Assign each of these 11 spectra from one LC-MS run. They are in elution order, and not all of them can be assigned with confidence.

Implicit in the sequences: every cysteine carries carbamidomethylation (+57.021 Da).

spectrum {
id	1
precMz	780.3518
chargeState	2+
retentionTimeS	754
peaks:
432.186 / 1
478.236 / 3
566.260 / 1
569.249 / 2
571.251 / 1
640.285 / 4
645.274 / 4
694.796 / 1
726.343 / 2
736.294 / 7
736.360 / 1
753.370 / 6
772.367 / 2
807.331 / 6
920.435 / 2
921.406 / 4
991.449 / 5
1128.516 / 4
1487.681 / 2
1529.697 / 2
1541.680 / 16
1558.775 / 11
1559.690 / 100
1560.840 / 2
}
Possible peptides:
1) ATVCHALAGSCEQR (probable, 90%)
Peak identities:
  736.294 y(6)
  807.331 y(7) +A
  920.435 y(8) +L
  991.449 y(9) +A
  1128.516 y(10) +H
  432.186 b(4)
  569.249 b(5) +H
  640.285 b(6) +A
  753.370 b(7) +L
  1559.690 prec

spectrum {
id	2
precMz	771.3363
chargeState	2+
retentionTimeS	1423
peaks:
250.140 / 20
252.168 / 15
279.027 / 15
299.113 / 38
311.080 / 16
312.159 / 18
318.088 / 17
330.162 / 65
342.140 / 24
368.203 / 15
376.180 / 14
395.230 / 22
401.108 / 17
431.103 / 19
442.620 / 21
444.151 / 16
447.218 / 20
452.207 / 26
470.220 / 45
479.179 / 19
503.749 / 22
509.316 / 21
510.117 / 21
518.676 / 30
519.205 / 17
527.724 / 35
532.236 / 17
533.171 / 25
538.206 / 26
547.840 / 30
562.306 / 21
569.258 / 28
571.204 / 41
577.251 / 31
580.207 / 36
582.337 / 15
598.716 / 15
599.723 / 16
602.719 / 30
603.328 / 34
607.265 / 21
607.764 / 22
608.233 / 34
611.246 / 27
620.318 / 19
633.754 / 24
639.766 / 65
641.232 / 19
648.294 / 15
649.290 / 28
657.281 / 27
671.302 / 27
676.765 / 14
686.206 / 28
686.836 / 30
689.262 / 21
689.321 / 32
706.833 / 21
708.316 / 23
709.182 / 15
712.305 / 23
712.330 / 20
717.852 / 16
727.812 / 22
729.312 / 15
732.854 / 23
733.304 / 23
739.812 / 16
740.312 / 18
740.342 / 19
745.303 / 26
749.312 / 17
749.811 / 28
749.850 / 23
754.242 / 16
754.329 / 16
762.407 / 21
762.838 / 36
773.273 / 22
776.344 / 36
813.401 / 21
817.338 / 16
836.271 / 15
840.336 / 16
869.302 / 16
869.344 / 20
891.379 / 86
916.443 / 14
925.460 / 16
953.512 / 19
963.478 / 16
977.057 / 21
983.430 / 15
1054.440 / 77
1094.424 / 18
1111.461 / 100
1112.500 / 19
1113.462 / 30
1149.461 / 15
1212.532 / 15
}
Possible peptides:
1) DLTTGYDSNQADNK (secure, 99%)
Peak identities:
  376.180 y(3) +DNK
  447.218 y(4) +A
  689.321 y(6) +NQ
  776.344 y(7) +S
  891.379 y(8) +D
  1054.440 y(9) +Y
  527.724 y(9) 2+
  1111.461 y(10) +G
  657.281 y(12) 2+ +TT
  330.162 b(3) +DLT
  671.302 y(6)-H2O
  519.205 y(9)-NH3 2+
  1094.424 y(10)-NH3
  312.159 b(3)-H2O
  470.220 b(5)-H2O
  1149.461 b(11)-NH3

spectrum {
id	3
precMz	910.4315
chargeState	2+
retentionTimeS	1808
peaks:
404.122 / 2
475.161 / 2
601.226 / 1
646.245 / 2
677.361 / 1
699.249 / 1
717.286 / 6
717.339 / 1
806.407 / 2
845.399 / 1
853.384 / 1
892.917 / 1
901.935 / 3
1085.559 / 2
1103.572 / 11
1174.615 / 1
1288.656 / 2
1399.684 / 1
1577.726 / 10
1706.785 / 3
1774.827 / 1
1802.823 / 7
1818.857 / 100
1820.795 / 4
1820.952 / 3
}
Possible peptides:
1) IECQDAPTVEECIKK (probable, 90%)
Peak identities:
  677.361 y(5)
  806.407 y(6) +E
  1103.572 y(9) +PTV
  1174.615 y(10) +A
  1577.726 y(13) +CQD
  1706.785 y(14) +E
  646.245 b(5)
  717.286 b(6) +A
  1085.559 y(9)-H2O
  1399.684 y(12)-H2O
  404.122 internal-CQD
  475.161 internal-CQDA

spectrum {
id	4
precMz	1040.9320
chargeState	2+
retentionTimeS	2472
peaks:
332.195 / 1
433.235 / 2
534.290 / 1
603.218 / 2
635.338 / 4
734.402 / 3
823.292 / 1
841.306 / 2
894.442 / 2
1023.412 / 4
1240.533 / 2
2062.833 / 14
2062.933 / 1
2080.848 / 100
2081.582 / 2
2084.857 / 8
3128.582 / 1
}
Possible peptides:
1) QCSGSTGYCWCVTTTGQK (probable, 90%)
Peak identities:
  332.195 y(3) +GQK
  433.235 y(4) +T
  534.290 y(5) +T
  635.338 y(6) +T
  734.402 y(7) +V
  894.442 y(8) +C
  1240.533 y(10) +CW
  841.306 b(8)
  603.218 b(6)-H2O
  823.292 b(8)-H2O
  2080.848 prec

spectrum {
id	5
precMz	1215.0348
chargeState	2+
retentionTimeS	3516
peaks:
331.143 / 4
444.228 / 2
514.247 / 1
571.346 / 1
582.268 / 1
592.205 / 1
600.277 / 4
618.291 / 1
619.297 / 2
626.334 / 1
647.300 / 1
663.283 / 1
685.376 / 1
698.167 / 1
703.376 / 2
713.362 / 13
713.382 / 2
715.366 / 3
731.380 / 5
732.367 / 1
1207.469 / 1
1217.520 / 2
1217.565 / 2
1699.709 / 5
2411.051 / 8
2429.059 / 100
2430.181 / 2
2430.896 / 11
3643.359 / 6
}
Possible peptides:
1) CAVISSIPGGNSSTFQCNGMEGR (uncertain, 60%)
Peak identities:
  663.283 y(6)
  331.143 b(3) +CAV
  444.228 b(4) +I
  618.291 b(6) +SS
  731.380 b(7) +I
  600.277 b(6)-H2O
  713.362 b(7)-H2O
  703.376 a(7)
  2429.059 prec

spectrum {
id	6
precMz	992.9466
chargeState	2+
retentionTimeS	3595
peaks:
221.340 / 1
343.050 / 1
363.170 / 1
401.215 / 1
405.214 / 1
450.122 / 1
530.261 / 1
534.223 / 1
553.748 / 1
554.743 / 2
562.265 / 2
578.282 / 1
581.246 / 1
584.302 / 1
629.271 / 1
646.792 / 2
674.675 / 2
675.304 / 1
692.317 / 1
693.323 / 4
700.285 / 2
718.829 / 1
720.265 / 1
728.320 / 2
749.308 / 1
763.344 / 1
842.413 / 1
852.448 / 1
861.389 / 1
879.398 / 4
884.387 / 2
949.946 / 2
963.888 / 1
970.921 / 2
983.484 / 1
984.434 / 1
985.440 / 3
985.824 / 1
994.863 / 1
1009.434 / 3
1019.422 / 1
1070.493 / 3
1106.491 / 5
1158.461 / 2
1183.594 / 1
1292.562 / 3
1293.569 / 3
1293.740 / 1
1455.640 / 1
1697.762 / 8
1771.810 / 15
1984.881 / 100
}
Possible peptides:
1) TWIEYWPTSDECNKR (probable, 90%)
Peak identities:
  1009.434 y(8)
  1106.491 y(9) +P
  553.748 y(9) 2+
  1292.562 y(10) +W
  646.792 y(10) 2+
  1455.640 y(11) +Y
  728.320 y(11) 2+
  1697.762 y(13) +IE
  401.215 b(3) +TWI
  530.261 b(4) +E
  693.323 b(5) +Y
  879.398 b(6) +W
  675.304 b(5)-H2O
  861.389 b(6)-H2O
  984.434 prec-NH3 2+
  1984.881 prec
  1293.569 y(10) M+1

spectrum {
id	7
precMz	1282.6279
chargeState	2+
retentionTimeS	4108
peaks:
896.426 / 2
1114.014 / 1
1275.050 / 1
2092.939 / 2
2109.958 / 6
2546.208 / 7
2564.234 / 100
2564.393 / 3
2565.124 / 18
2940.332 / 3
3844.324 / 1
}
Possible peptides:
1) LLLDPNNELSM(+15.99)NGQLGQSASAGYR (uncertain, 60%)
Peak identities:
  896.426 y(9)
  2109.958 y(20)
  2092.939 y(20)-NH3
  2564.234 prec

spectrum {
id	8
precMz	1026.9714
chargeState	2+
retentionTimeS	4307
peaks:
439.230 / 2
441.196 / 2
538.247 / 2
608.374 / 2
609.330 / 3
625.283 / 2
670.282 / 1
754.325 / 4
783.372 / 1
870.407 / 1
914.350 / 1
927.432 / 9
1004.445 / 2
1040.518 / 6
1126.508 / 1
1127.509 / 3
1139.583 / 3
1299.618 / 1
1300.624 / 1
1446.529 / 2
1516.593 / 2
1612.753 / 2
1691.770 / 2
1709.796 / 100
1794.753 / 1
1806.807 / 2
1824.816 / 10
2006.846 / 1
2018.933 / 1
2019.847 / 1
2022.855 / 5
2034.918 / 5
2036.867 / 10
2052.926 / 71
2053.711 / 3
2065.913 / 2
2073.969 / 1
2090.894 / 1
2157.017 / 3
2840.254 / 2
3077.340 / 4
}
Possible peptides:
1) DLDPPSECVLGCTGLTYR (secure, 99%)
Peak identities:
  439.230 y(3) +TYR
  609.330 y(5) +GL
  870.407 y(7) +CT
  927.432 y(8) +G
  1040.518 y(9) +L
  1139.583 y(10) +V
  1299.618 y(11) +C
  1612.753 y(14) +PSE
  1709.796 y(15) +P
  1824.816 y(16) +D
  441.196 b(4)
  538.247 b(5) +P
  625.283 b(6) +S
  754.325 b(7) +E
  914.350 b(8) +C
  1126.508 b(10) +VL
  1691.770 y(15)-H2O
  1806.807 y(16)-H2O
  2052.926 prec
  670.282 internal-PPSECV
  1300.624 y(11) M+1

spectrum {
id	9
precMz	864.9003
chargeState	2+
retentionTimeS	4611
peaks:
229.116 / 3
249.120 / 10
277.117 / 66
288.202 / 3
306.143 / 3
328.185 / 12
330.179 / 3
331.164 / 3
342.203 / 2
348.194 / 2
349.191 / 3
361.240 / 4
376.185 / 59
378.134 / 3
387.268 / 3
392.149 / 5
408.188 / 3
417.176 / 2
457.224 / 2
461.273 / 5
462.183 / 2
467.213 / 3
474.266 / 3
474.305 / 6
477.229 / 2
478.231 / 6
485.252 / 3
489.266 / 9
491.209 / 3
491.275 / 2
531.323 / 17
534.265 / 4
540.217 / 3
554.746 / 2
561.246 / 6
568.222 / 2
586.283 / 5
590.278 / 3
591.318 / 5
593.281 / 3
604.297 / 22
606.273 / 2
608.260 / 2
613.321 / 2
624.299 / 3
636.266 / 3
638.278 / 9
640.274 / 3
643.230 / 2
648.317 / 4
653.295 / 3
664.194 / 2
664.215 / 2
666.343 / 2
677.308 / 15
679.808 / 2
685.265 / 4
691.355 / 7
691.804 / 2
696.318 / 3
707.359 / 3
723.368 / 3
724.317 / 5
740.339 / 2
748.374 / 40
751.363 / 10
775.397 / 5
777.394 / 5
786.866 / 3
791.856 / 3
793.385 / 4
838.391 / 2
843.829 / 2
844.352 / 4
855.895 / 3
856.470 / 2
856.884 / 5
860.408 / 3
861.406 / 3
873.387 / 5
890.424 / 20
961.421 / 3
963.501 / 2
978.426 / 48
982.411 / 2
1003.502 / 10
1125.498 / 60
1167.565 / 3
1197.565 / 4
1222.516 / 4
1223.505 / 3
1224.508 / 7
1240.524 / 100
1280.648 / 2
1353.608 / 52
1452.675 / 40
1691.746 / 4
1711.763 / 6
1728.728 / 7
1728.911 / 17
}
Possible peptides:
1) FEVIDFDDGCGSVLR (secure, 99%)
Peak identities:
  288.202 y(2) +LR
  387.268 y(3) +V
  474.305 y(4) +S
  531.323 y(5) +G
  691.355 y(6) +C
  748.374 y(7) +G
  978.426 y(9) +DD
  1125.498 y(10) +F
  1240.524 y(11) +D
  1353.608 y(12) +I
  677.308 y(12) 2+
  1452.675 y(13) +V
  277.117 b(2) +FE
  376.185 b(3) +V
  489.266 b(4) +I
  604.297 b(5) +D
  751.363 b(6) +F
  1222.516 y(11)-H2O
  1223.505 y(11)-NH3
  586.283 b(5)-H2O
  249.120 a(2)
  348.194 a(3)
  461.273 a(4)
  723.368 a(6)
  855.895 prec-H2O 2+
  229.116 internal-EV
  328.185 internal-VID
  342.203 internal-EVI
  491.209 internal-IDFD

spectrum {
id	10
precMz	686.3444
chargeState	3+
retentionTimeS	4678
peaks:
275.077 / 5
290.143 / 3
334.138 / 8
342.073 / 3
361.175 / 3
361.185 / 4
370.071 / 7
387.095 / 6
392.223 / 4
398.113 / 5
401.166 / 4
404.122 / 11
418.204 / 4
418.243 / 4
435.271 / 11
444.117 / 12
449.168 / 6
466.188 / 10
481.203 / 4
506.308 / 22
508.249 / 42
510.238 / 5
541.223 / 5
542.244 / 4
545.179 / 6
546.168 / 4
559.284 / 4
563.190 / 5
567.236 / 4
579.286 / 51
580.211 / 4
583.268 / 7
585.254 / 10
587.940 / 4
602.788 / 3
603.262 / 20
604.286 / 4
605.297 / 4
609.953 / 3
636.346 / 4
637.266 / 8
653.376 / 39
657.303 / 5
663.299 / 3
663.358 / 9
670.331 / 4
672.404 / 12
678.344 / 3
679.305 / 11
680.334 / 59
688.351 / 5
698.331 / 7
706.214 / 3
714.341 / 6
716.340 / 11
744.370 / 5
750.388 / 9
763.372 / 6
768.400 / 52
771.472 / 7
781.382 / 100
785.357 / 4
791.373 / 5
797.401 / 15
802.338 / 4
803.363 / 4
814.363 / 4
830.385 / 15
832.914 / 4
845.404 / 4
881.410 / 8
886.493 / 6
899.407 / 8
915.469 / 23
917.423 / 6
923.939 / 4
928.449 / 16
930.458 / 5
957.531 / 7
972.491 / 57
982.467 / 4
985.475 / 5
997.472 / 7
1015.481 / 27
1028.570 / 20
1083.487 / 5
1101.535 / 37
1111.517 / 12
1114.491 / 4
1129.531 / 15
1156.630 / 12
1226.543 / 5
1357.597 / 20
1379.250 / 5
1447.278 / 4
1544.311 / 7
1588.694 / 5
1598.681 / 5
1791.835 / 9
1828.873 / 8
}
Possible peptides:
1) VLPSESTTLNSFTTAFADR (secure, 99%)
Peak identities:
  290.143 y(2) +DR
  361.185 y(3) +A
  508.249 y(4) +F
  579.286 y(5) +A
  680.334 y(6) +T
  781.382 y(7) +T
  928.449 y(8) +F
  1015.481 y(9) +S
  1129.531 y(10) +N
  763.372 y(7)-H2O
  997.472 y(9)-H2O
  1111.517 y(10)-H2O
  714.341 y(13)-NH3 2+
  797.401 b(8)-H2O
  334.138 internal-FAD
  401.166 internal-PSES
  603.262 internal-PSESTT

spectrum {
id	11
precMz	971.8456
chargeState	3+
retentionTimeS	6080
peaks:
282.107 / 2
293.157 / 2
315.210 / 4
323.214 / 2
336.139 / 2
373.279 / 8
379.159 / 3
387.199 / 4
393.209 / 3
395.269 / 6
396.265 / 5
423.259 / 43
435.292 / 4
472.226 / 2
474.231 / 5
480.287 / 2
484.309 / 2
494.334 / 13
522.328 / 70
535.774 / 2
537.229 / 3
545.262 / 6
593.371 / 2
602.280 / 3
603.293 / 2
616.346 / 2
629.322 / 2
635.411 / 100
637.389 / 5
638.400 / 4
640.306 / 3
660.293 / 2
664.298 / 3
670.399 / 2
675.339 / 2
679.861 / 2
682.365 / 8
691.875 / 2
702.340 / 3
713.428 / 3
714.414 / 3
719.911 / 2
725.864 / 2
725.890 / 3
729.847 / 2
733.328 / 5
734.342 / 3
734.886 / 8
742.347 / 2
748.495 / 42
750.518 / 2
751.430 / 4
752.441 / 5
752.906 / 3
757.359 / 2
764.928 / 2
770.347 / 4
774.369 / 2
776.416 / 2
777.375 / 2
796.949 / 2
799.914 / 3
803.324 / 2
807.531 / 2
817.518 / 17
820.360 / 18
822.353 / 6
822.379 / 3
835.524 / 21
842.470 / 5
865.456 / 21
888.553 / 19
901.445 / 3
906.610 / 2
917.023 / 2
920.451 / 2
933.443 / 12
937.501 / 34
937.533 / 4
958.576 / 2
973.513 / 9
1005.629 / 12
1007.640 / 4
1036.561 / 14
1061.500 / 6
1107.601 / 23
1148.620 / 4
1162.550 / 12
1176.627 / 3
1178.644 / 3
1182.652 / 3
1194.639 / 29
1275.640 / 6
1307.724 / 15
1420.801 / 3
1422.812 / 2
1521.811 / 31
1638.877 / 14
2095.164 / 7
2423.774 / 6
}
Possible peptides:
1) NPNTNVFLAPISISAVLTQLSMGASPDR (probable, 90%)
Peak identities:
  387.199 y(3) +PDR
  474.231 y(4) +S
  545.262 y(5) +A
  602.280 y(6) +G
  733.328 y(7) +M
  820.360 y(8) +S
  933.443 y(9) +L
  1061.500 y(10) +Q
  1162.550 y(11) +T
  1275.640 y(12) +L
  640.306 b(6)
  1638.877 b(16)
  803.324 y(8)-NH3
  629.322 y(12)-H2O 2+
  1178.644 y(23)-NH3 2+
  770.347 b(7)-NH3
  1521.811 b(15)-H2O

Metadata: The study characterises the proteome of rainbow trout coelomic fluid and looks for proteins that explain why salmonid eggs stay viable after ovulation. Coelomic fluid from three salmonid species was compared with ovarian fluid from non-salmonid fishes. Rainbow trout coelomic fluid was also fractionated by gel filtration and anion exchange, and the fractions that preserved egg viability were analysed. Peptides were produced with trypsin as the protease. MS used: timsTOF Pro.